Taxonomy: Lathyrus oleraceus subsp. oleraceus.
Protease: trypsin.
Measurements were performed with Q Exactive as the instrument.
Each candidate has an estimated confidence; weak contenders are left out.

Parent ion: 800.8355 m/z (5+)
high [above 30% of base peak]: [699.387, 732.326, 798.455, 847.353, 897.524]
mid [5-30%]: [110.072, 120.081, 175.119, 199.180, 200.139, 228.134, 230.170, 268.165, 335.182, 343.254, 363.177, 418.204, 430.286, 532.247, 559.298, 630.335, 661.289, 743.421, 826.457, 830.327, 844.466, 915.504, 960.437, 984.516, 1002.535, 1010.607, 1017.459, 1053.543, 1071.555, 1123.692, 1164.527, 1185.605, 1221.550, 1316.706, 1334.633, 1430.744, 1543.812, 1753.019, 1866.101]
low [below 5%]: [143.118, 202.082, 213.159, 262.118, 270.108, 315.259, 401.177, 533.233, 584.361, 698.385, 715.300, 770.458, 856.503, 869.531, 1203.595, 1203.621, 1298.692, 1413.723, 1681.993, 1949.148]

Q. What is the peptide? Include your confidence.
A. [+229.1629]-LSPGDVVIIPAGHPVAITASSNLNLLGFGIN[+0.9840]AENNER
Confidence: 98%

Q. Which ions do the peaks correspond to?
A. immonium H 110.072; immonium F 120.081; y1 175.119; NL-CO internal 200.139; SN internal 202.082; VI internal 213.159; NL internal 228.134; whole tag 230.170; GFG internal 262.118; PVA internal 268.165; PGD internal 270.108; a1 315.259; b1 343.254; PAGH internal 363.177; y3-NH3 401.177; y3 418.204; b2 430.286; y4 532.247; PAGHPV internal 559.298; b4 584.361; y5 661.289; b5 699.387; y6-NH3 715.300; y6 732.326; a6 770.458; b6 798.455; y7-NH3 830.327; y7 847.353; a7 869.531; b7 897.524; y8 960.437; b8 1010.607; y9 1017.459; b9 1123.692; y10 1164.527; y11 1221.550; y12 1334.633; b15 1681.993; b16 1753.019; b17 1866.101; b18-H2O 1949.148